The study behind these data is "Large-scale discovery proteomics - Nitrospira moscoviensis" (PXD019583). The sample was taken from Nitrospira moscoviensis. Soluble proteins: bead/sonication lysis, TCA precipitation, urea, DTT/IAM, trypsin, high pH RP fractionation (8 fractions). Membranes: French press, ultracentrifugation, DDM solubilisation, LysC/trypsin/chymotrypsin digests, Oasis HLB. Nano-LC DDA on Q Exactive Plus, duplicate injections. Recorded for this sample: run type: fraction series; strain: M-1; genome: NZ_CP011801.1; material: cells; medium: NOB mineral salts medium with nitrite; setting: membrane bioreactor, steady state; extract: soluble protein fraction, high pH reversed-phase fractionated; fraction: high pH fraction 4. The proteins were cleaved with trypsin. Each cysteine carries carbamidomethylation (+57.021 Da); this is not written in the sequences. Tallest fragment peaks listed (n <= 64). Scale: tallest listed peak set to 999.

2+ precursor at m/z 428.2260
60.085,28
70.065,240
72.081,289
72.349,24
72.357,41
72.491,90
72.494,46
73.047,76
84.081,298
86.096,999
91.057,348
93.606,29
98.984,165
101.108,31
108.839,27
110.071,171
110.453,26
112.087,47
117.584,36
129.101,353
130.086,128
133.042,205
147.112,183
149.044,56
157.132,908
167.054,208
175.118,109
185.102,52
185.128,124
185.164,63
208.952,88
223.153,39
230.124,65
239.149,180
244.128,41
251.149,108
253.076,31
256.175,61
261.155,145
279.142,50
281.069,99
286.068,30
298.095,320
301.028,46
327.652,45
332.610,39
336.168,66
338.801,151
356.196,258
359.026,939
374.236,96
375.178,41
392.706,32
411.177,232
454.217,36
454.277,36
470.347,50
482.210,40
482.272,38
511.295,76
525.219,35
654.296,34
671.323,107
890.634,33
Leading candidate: ALCHINK
Estimated confidence: 99%
Calculated monoisotopic mass: 854.4433 Da | Share of listed intensity explained: 48% | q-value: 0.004 | Taxon: Nitrospira moscoviensis | Peptide ends: one end was not made by the enzyme
Marked peaks:
84.081: Imm-K-NH3
86.096: Imm-L/I
101.108: Imm-K
110.071: Imm-H
129.101: y1-H2O
130.086: y1-NH3
133.042: Imm-C(cam)
147.112: y1
157.132: a2
185.128: b2
244.128: y2-NH3
261.155: y2
327.652: y5-NH3²⁺
336.168: y5²⁺
374.236: y3
392.706: y6²⁺
411.177: LCH internal
454.217: a4
482.210: b4
511.295: y4
525.219: CHIN internal
654.296: y5-NH3
671.323: y5